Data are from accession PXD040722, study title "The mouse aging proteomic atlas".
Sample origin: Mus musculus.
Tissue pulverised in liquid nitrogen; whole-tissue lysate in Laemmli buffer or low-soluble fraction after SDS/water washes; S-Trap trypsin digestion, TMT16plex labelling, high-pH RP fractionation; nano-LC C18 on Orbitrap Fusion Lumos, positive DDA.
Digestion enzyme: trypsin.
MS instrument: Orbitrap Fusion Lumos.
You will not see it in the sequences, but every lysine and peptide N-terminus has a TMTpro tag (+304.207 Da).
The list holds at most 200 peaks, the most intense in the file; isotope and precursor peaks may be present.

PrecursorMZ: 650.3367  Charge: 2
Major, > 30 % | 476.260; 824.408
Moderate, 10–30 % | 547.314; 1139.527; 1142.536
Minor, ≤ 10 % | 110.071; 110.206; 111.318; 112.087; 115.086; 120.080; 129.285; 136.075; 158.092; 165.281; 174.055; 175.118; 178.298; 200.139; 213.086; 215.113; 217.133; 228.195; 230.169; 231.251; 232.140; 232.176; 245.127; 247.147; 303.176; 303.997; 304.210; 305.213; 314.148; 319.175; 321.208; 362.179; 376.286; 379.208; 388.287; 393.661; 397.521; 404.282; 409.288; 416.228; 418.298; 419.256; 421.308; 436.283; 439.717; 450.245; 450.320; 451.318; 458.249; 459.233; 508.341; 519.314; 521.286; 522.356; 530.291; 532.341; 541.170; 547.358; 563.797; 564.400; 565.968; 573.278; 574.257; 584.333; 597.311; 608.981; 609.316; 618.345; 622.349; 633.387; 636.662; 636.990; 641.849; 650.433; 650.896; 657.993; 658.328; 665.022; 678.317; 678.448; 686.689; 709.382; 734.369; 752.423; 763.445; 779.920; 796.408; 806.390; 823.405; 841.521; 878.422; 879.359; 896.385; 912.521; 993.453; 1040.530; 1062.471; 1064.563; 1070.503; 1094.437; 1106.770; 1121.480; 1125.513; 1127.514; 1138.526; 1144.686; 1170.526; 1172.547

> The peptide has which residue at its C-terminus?
It is arginine (R).

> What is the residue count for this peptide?
8 amino acid residues.

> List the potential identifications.
VW[Dioxidation]SDPFGR
Assignment confidence: 90%
Could also be: n/a

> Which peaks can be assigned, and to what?
y1 at 175.118; y2 at 232.140; y3 at 379.208; y4 at 476.260; y6 at 678.317; y7 at 896.385; b1 at 404.282; b2 at 622.349; b3 at 709.382; b4 at 824.408; y1-NH3 at 158.092; y2-NH3 at 215.113; y3-NH3 at 362.179; y4-H2O at 458.249; y4-NH3 at 459.233; y5-H2O at 573.278; y5-NH3 at 574.257; y7-NH3 at 879.359; b4-H2O at 806.390; a1 at 376.286; a4 at 796.408; internal DP at 213.086; internal PF-CO at 217.133; internal PF at 245.127; imm. R-NH3 at 112.087; imm. F at 120.080; whole tag at 305.213

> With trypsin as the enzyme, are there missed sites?
Missed sites: 0.

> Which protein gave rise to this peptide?
Small integral membrane protein 20 (Smim20, D3Z7Q2), residues 61 to 68.

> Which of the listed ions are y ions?
y1, y2, y3, y4, y6 and y7.

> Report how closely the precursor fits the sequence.
Error +0.7 ppm vs. calculated m/z 650.3363.